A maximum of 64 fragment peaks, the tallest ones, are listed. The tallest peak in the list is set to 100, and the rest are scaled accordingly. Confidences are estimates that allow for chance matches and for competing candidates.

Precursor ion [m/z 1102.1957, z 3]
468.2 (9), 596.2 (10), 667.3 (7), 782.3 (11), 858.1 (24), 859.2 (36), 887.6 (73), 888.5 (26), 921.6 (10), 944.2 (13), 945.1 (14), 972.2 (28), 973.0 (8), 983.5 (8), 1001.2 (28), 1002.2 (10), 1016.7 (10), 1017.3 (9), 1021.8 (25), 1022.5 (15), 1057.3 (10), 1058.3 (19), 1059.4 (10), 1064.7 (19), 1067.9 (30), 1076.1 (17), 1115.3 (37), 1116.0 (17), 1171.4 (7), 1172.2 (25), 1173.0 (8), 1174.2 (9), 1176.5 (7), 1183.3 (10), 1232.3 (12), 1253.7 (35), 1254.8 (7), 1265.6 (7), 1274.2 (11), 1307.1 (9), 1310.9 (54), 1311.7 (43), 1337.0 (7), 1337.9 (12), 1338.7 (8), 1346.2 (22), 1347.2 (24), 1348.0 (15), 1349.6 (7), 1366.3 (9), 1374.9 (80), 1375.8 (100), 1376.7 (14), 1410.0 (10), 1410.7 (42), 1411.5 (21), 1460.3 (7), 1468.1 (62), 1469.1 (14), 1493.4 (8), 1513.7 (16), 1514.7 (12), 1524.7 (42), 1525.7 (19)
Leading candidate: EQLDAGADYLDLNIGPAEKDGEELMQWGVK (prob. 0.90)
Modified residues: none
Elemental formula: C144H222N36O51S
Calculated mass: 3303.5605 Da
Error: +1.4 ppm
Intensity explained: 41%
Backbone bonds with an ion: 13 of 29
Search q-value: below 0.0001
Species: Eubacterium limosum
Measured neutral mass: 3303.565 Da
Fragment ions: 1374.9 (y_25 2+); 887.6 (y_16 2+); 1468.1 (y_27 2+); 1310.9 (y_23 2+); 1524.7 (y_28 2+); 1115.3 (y_20 2+); 859.2 (y_15 2+); 1001.2 (y_18 2+); 1346.2 (y_24 2+); 1513.7 (b_14-H2O); 944.2 (y_17 2+); 782.3 (b_8-H2O); 1016.7 (y_28 3+); 1410.0 (y_26 2+); 596.2 (b_6-H2O or b_11 2+); 468.2 (b_4-H2O); 1176.5 (y_10); 1171.4 (y_21 2+); 667.3 (b_7-H2O); 1337.0 (y_24-H2O 2+)

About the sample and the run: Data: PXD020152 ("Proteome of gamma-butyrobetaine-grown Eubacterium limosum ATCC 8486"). Derived from Eubacterium limosum. Conditions of this sample: strain: ATCC 8486; genome: CP019962.1; material: cells; treatment: gamma-butyrobetaine as growth substrate; dose: 50 mM; medium: defined anaerobic low salt medium. Enzyme used for proteolysis: trypsin. Spectrometer: Orbitrap Fusion. The fragment scans are low resolution (about ±0.5 m/z).